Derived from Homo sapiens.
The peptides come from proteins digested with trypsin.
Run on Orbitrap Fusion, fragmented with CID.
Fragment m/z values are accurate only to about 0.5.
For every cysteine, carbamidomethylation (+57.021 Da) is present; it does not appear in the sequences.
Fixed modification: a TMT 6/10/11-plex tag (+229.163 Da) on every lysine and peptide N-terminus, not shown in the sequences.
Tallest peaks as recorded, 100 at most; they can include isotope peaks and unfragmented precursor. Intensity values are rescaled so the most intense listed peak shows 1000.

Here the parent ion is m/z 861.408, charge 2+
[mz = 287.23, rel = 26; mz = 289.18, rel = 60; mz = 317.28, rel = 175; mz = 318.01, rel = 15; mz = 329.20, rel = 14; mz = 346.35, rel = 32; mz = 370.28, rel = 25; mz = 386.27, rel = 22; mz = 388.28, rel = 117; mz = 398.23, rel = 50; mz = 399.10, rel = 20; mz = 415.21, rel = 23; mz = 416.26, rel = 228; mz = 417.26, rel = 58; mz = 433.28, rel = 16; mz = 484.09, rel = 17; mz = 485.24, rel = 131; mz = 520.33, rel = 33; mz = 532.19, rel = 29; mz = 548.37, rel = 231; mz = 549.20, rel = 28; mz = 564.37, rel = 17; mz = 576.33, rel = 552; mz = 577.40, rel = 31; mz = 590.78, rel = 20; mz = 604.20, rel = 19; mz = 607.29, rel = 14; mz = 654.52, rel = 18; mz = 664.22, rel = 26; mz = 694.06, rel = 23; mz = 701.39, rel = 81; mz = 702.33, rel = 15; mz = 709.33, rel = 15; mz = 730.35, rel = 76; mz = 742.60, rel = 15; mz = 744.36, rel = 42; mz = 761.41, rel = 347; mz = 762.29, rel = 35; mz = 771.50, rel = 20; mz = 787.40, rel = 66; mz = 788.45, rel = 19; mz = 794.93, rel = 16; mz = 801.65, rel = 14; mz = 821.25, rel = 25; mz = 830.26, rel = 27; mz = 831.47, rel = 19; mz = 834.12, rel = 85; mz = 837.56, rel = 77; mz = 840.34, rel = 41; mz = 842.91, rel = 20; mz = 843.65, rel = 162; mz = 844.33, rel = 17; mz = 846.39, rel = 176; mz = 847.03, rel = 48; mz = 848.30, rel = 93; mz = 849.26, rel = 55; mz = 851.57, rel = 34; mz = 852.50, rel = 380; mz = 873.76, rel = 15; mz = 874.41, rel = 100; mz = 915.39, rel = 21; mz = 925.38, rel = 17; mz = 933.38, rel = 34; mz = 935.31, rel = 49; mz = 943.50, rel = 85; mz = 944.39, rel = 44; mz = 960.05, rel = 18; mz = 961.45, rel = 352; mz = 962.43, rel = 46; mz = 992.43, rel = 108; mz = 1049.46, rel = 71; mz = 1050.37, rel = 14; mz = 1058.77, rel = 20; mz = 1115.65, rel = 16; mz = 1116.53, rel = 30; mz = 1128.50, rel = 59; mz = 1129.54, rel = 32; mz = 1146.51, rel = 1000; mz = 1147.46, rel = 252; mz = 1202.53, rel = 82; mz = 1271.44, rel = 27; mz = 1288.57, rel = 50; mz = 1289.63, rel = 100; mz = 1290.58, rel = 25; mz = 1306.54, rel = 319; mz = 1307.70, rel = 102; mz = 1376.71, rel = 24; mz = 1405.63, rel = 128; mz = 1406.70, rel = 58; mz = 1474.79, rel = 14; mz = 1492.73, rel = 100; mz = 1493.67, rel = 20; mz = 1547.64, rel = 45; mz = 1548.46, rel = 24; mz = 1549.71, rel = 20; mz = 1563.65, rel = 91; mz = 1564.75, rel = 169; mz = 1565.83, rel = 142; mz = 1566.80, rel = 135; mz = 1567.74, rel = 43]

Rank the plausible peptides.
SVCPGGSSPGSSSGGGR - firm, 99%

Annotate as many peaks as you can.
317.28,b(1)+
388.28,a(2)+
398.23,b(2)-H2O+
415.21,y(5)-H2O+
416.26,b(2)+
417.26,b(2)+ isotope
520.33,y(6)+
548.37,a(3)+
576.33,b(3)+
577.40,b(3)+ isotope
607.29,y(7)+
664.22,y(8)+
730.35,b(5)+
744.36,y(9)-NH3+
761.41,y(9)+
762.29,y(9)+ isotope
787.40,b(6)+
788.45,b(6)+ isotope
846.39,a(7)+
848.30,y(10)+
849.26,y(10)+ isotope
852.50,p-H2O++
874.41,b(7)+
943.50,b(8)-H2O+
944.39,b(8)-H2O+ isotope
961.45,b(8)+
962.43,b(8)+ isotope
992.43,y(12)+
1049.46,y(13)+
1050.37,y(13)+ isotope
1128.50,y(14)-H2O+
1146.51,y(14)+
1147.46,y(14)+ isotope
1202.53,b(11)+
1288.57,y(15)-H2O+
1289.63,b(12)+
1290.58,b(12)+ isotope
1306.54,y(15)+
1307.70,y(15)+ isotope
1376.71,b(13)+
1405.63,y(16)+
1406.70,y(16)+ isotope
1547.64,b(16)+
1548.46,b(16)+ isotope

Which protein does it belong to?
Ankyrin repeat domain-containing protein SOWAHC (SOWAHC, Q53LP3), residues 219 to 235.

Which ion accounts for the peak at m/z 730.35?
Identity of m/z 730.35: b(5)+ - the first 5 residues (SVCPG), charge 1+.

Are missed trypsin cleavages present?
Count: 0.

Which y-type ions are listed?
y6, y7, y8, y9, y10, y12, y13, y14, y15 and y16.